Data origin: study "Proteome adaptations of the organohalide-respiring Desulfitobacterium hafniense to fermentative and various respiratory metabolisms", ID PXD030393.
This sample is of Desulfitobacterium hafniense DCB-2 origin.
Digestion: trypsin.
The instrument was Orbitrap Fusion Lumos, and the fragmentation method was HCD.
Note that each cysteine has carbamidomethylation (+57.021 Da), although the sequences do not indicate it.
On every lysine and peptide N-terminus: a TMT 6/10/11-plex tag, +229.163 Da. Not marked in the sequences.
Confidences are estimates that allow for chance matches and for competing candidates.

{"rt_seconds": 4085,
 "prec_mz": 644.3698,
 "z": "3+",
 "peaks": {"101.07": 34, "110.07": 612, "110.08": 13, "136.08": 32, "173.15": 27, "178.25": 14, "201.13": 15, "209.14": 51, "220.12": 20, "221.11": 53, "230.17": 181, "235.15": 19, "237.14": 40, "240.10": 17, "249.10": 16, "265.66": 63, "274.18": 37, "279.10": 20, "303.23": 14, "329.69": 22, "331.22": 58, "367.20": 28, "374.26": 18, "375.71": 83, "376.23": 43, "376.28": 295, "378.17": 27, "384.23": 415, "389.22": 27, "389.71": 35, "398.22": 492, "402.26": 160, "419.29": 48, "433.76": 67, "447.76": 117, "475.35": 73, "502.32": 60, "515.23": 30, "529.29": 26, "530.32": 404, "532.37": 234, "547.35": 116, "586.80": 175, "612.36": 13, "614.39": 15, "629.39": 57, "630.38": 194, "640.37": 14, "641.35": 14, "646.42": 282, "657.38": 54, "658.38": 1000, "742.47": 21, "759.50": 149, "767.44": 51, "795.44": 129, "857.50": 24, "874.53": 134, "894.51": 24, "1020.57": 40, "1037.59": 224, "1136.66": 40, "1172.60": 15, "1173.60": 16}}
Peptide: TAQQHVYDINGVK
Confidence: high
Modifications: only the fixed ones
Monoisotopic mass: 1930.0678 Da
Cleavages seen: 12 of 12
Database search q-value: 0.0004
Organism: Desulfitobacterium hafniense
Neutral mass: 1930.088 Da
Termini: one end was not made by the enzyme
Order not fixed by the main ion series: none
Assignments: 101.07 Imm-Q, 110.07 Imm-H, 136.08 Imm-Y, 209.14 int(HV-28), 230.17 cleaved tag, 237.14 int(HV), 279.10 int(YD), 303.23 a1, 331.22 b1, 374.26 a2, 376.28 y1, 378.17 int(VYD), 384.23 int(INGV), 389.22 b5-18^2+, 389.71 b5-17^2+, 398.22 b5^2+, 402.26 b2, 447.76 b6^2+, 475.35 y2, 502.32 a3, 515.23 int(HVYD), 529.29 b7^2+, 530.32 b3, 532.37 y3, 586.80 b8^2+, 629.39 y4-17, 630.38 a4, 640.37 b4-18, 641.35 b4-17, 646.42 y4, 658.38 b4, 742.47 y5-17, 759.50 y5, 767.44 a5, 795.44 b5, 857.50 y6-17, 874.53 y6, 894.51 b6, 1020.57 y7-17, 1037.59 y7, 1136.66 y8, 1172.60 b8, 1173.60 b8 iso1